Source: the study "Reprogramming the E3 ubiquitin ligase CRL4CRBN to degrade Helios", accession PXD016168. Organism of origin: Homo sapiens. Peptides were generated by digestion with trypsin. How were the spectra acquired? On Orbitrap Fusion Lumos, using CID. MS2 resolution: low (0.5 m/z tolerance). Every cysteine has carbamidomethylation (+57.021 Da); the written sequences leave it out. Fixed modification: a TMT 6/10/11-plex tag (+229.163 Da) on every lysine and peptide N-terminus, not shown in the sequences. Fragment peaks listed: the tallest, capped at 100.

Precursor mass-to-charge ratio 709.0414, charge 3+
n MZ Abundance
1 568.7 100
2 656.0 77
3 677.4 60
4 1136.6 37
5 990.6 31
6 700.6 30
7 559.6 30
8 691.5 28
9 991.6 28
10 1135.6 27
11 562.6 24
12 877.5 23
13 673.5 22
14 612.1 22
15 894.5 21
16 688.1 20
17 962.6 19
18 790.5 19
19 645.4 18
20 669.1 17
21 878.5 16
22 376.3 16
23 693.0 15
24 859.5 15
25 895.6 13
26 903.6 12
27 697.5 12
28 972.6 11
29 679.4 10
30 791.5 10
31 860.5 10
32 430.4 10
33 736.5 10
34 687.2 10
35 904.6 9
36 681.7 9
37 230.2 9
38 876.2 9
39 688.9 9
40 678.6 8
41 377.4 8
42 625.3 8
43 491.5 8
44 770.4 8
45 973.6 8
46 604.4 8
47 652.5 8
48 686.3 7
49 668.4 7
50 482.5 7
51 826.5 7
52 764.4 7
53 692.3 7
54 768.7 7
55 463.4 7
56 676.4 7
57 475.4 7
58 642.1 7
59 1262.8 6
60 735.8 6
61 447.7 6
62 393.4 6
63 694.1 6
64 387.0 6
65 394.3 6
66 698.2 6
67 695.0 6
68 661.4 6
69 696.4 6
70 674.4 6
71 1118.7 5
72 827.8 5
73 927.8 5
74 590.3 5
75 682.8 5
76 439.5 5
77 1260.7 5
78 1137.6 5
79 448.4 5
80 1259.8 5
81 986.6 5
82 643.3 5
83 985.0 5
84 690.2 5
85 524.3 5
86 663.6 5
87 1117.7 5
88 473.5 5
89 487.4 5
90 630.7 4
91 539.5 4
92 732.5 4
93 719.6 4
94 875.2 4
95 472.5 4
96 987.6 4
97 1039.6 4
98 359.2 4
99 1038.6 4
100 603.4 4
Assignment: SLSSGESLPGSPTHSLSPR
Est. probability: 99%
Modifications: only the fixed ones | Elemental formula: C87[13C]4H150N25[15N]O32 | Calculated mass: 2124.1014 Da | Bonds covered: 11 of 18 | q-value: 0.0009 | Taxon: Homo sapiens
Fragment ions: y3 at 359.2 | b2 at 430.4 | y9^2+ at 491.5 | y11-18^2+ or y5 at 559.6 | y11^2+ at 568.7 | b4 at 604.4 | b12-18^2+ at 656.0 | b5 at 661.4 | y13^2+ at 668.4 | y6-17 at 679.4 | y6 at 696.4 | b6 at 790.5 | b6 isotope at 791.5 | b7-18 at 859.5 | b7-18 isotope at 860.5 | b7 at 877.5 | b7 isotope at 878.5 | y8 at 894.5 | y8 isotope at 895.6 | a8 at 962.6 | b8-18 at 972.6 | b8-18 isotope at 973.6 | b8 at 990.6 | y10 at 1038.6 | y11-18 at 1117.7 | y11 at 1135.6